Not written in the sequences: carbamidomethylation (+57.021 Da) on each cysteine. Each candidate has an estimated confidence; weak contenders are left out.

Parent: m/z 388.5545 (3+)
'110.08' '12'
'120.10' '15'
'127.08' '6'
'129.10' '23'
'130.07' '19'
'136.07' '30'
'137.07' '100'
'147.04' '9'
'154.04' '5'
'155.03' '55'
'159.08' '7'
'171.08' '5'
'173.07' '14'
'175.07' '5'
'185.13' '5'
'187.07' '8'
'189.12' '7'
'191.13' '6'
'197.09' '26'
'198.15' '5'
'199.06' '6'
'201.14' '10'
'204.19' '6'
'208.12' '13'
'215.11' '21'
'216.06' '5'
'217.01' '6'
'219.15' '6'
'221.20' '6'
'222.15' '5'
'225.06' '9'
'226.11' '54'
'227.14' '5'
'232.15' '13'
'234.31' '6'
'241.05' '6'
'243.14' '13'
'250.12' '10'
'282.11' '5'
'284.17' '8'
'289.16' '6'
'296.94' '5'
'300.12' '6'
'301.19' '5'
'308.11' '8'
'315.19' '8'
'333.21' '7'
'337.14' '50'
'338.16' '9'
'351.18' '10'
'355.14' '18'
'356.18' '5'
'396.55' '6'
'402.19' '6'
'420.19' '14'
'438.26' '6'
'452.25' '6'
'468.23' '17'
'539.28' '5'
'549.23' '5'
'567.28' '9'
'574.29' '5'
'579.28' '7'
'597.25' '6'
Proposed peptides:
* K(+8.01)LTSEEIEAK(+8.01) (confidence 99%)
Modifications: a heavy SILAC label on K1 and a heavy SILAC label on K10
Formula: C37[13C]12H86N8[15N]4O19
Monoisotopic mass: 1162.6416 Da
Mass error: +0.0 ppm
Bonds covered: 8 of 9
Measured neutral mass: 1162.642 Da
Order not fixed by the main ion series: K1-L2
Identified fragments: 137.07: y1-H2O+; 155.03: y1+; 208.12: y2-H2O+; 226.11: y2+; 232.15: b2-H2O+; 250.12: b2+; 284.17: b5++; 333.21: b3-H2O+; 337.14: y3-H2O+; 351.18: b3+; 355.14: y3+; 356.18: y3+ isotope; 420.19: b4-H2O+; 438.26: b4+; 468.23: y4+; 567.28: b5+; 597.25: y5+

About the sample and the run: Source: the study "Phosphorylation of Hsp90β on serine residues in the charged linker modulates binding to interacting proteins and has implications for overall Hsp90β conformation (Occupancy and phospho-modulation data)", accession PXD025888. Taxon: Homo sapiens. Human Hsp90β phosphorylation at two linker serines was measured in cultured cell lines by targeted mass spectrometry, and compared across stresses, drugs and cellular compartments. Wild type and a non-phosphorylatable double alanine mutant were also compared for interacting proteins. The mass spectrometer used for acquisition was Orbitrap Fusion. Fragments were measured at unit resolution, so match them within 0.5 m/z.